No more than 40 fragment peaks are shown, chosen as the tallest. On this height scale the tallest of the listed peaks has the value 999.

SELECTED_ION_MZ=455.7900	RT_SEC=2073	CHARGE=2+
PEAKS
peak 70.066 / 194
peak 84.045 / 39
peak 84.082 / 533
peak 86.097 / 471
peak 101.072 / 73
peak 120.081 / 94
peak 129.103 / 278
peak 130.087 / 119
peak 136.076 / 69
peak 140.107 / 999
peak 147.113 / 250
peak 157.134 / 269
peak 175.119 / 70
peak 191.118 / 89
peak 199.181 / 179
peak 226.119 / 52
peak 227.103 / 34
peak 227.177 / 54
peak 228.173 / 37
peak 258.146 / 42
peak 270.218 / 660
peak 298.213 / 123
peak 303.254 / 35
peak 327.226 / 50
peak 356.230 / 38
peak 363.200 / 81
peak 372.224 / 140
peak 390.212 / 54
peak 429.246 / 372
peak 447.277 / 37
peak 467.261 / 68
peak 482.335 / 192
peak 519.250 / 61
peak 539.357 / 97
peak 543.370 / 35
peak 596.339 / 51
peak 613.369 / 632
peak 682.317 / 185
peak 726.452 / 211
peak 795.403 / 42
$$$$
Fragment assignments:
147.113  y1
372.224  y3
429.246  y4
613.369  y5
726.452  y6
298.213  b2
482.335  b3
539.357  b4
129.103  y1-H2O
130.087  y1-NH3
258.146  y2-NH3
596.339  y5-NH3
157.134  a1
270.218  a2
447.277  precursor-NH3(2+)
226.119  PQ internal
467.261  K(+56.03)GPQ internal
70.066  imm P
84.045  imm Q-NH3
84.082  imm K-NH3
86.097  imm L/I
101.072  imm Q
ID: K(+56.03)LK(+56.03)GPQK
Confidence: 90%
Elemental formula: C42H75N11O11
Monoisotopic mass: 909.5648 Da
Precursor mass error: +0.8 ppm
Explained intensity: 69%
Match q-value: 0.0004
Species: Homo sapiens
Observed mass: 909.565 Da

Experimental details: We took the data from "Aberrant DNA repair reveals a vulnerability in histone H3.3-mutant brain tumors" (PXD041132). The sample was taken from Homo sapiens. Experimental condition: strain: U2OS; material: cells (histone gel bands from total extract). Protease for the digest: trypsin. MS instrument: Q Exactive HF | fragmentation: HCD.